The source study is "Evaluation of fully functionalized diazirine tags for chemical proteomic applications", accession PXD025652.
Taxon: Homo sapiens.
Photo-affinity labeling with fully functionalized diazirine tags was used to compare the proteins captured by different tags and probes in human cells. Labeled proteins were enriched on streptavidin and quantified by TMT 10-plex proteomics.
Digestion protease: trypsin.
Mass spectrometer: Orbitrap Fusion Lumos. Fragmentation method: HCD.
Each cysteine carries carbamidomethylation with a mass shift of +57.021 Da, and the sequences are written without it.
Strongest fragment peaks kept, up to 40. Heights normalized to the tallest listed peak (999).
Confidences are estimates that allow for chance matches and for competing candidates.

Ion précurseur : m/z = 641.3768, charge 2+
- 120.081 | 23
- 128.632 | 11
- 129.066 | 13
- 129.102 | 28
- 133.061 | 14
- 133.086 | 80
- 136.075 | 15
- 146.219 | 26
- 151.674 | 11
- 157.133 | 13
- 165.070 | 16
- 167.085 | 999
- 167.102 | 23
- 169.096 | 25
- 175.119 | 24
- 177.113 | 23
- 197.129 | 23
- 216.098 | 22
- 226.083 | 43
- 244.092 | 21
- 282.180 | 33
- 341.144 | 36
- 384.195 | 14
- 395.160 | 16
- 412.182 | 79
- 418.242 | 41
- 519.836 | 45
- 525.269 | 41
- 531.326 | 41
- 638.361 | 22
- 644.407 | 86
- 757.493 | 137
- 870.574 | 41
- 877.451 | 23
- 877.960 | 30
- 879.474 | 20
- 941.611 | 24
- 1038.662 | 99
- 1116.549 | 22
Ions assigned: 757.49: y6, 644.41: y5, 525.27: b6, 531.33: y4, 282.18: a3, 175.12: y1, 638.36: b7
Leading candidate: (pyro)-QVVTGGIIDLKR
Certainty: 0.90
Calculated mass: 1280.7452 Da
Error: -4.8 ppm
Share of listed intensity explained: 17%
Bonds covered: 4 of 11
Source protein: Microtubule-actin cross-linking factor 1, isoforms 1/2/3/4/5 (MACF1, Q9UPN3)
Neutral mass: 1280.739 Da
Order not shown by the fragments: Q1-G6, D9-K11